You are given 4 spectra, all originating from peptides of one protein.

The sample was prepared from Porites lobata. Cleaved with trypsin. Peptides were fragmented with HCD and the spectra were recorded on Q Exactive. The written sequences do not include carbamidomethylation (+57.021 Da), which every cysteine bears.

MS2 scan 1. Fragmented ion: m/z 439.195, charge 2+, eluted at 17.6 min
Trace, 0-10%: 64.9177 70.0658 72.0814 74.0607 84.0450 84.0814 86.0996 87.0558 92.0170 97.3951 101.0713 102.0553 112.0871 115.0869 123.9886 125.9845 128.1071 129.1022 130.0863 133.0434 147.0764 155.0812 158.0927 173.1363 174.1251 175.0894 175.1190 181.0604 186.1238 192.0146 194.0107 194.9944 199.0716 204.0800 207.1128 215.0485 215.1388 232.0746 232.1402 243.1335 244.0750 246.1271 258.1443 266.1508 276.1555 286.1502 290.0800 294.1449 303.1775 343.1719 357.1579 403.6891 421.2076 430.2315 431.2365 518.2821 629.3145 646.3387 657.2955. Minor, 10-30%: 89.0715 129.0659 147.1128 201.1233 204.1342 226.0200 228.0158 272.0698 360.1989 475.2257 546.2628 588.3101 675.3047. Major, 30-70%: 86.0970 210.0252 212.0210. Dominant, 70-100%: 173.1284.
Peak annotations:
175.1190 → y1 +R
232.1402 → y2 +G
360.1989 → y3 +Q
475.2257 → y4 +D
588.3101 → y5 +I
290.0800 → b2 +EC
158.0927 → y1-NH3
343.1719 → y3-NH3
272.0698 → b2-H2O
102.0553 → a1
84.0450 → Imm-E-H2O
86.0970 → Imm-L/I
101.0713 → Imm-Q
112.0871 → Imm-R-NH3
133.0434 → Imm-C(cam)
Candidate: ECIDQGR
Estimated probability: 0.98

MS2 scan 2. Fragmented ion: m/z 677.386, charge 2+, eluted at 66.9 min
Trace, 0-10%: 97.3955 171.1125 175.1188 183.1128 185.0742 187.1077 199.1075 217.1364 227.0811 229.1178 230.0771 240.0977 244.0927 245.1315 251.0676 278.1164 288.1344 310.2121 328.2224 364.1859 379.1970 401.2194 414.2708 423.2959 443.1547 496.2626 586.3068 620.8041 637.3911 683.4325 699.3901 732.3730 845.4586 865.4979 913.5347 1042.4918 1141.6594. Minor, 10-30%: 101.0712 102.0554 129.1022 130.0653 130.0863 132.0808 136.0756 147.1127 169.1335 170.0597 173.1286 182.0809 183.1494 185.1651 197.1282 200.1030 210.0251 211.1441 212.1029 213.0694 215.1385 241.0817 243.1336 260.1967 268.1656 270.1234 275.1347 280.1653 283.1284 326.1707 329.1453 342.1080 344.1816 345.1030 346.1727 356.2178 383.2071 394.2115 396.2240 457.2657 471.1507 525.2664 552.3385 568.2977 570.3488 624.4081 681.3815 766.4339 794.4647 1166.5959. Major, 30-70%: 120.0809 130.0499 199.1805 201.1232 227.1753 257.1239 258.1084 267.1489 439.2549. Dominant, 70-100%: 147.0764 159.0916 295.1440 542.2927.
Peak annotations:
147.0764 → y1 +Q
275.1347 → y2 +Q
346.1727 → y3 +A
542.2927 → y5 +PV
227.1753 → b2 +II
356.2178 → b3 +E
457.2657 → b4 +T
570.3488 → b5 +I
683.4325 → b6 +L
130.0499 → y1-NH3
257.1239 → y2-H2O
258.1084 → y2-NH3
329.1453 → y3-NH3
525.2664 → y5-NH3
439.2549 → b4-H2O
552.3385 → b5-H2O
794.4647 → b7-H2O
199.1805 → a2
328.2224 → a3
268.1656 → int. PVA
326.1707 → int. EPV
344.1816 → int. IET
396.2240 → int. PVAQ
101.0712 → Imm-Q
102.0554 → Imm-E
Candidate: IIETILEPVAQQ
Estimated probability: 0.99

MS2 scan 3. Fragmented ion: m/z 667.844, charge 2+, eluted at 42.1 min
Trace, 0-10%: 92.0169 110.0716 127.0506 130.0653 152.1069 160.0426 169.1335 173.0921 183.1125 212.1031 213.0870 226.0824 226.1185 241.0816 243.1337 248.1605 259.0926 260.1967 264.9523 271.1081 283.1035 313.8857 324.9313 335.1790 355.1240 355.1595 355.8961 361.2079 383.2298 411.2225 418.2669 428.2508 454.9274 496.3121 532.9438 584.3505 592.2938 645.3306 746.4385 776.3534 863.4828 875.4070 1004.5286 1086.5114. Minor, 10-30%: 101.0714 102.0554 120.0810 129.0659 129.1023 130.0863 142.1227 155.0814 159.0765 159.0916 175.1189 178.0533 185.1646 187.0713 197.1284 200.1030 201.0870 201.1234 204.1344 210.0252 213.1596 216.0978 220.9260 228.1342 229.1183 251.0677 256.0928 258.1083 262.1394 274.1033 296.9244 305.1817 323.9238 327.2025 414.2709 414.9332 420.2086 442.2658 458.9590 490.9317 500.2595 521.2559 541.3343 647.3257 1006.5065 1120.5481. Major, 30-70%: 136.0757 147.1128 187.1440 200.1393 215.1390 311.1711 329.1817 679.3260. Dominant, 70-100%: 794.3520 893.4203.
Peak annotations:
147.1128 → y1 +K
204.1344 → y2 +G
305.1817 → y3 +T
420.2086 → y4 +D
521.2559 → y5 +T
592.2938 → y6 +A
679.3260 → y7 +S
794.3520 → y8 +D
893.4203 → y9 +V
1006.5065 → y10 +L
1120.5481 → y11 +N
215.1390 → b2 +LT
329.1817 → b3 +N
442.2658 → b4 +L
541.3343 → b5 +V
129.1023 → y1-H2O
130.0863 → y1-NH3
875.4070 → y9-H2O
197.1284 → b2-H2O
311.1711 → b3-H2O
187.1440 → a2
414.2709 → a4
256.0928 → int. DSA-H2O
274.1033 → int. DSA
327.2025 → int. NLV
428.2508 → int. TNLV
Candidate: LTNLVDSATDTGK
Estimated probability: 0.99

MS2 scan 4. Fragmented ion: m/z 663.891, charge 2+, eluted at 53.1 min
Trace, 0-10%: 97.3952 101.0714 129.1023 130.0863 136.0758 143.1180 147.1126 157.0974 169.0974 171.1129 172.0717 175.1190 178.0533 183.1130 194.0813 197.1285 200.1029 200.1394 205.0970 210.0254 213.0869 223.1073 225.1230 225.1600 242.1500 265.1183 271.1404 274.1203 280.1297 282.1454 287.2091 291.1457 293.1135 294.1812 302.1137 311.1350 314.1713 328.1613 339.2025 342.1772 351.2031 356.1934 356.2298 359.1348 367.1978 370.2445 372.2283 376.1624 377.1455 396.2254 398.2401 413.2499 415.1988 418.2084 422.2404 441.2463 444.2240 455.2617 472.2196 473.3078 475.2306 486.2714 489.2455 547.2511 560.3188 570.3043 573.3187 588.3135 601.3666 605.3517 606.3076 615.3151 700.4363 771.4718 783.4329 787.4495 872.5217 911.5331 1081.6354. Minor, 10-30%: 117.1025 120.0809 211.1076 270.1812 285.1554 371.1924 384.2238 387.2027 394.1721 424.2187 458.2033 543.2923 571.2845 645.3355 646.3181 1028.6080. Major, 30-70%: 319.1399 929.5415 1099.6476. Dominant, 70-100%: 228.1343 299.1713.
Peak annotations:
147.1126 → y1 +K
473.3078 → y4 +NLV
601.3666 → y5 +Q
700.4363 → y6 +V
771.4718 → y7 +A
872.5217 → y8 +T
929.5415 → y9 +G
1028.6080 → y10 +V
1099.6476 → y11 +A
228.1343 → b2 +VQ
299.1713 → b3 +A
398.2401 → b4 +V
455.2617 → b5 +G
129.1023 → y1-H2O
130.0863 → y1-NH3
911.5331 → y9-H2O
1081.6354 → y11-H2O
605.3517 → y12-H2O^2
211.1076 → b2-NH3
282.1454 → b3-NH3
200.1394 → a2
370.2445 → a4
143.1180 → int. AV-CO
157.0974 → int. VG
171.1129 → int. AV
200.1029 → int. QA
342.1772 → int. VQN
356.1934 → int. QNL
101.0714 → Imm-Q
Candidate: VQAVGTAVQNLVK
Estimated probability: 0.99

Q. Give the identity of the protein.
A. Vinculin (PLOB_00004932, A0ABN8QBZ3).

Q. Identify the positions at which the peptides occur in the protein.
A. IIETILEPVAQQ (8-19), VQAVGTAVQNLVK (43-55), ECIDQGR (412-418), LTNLVDSATDTGK (606-618).

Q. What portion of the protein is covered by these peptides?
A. Coverage 5% (45/967 residues).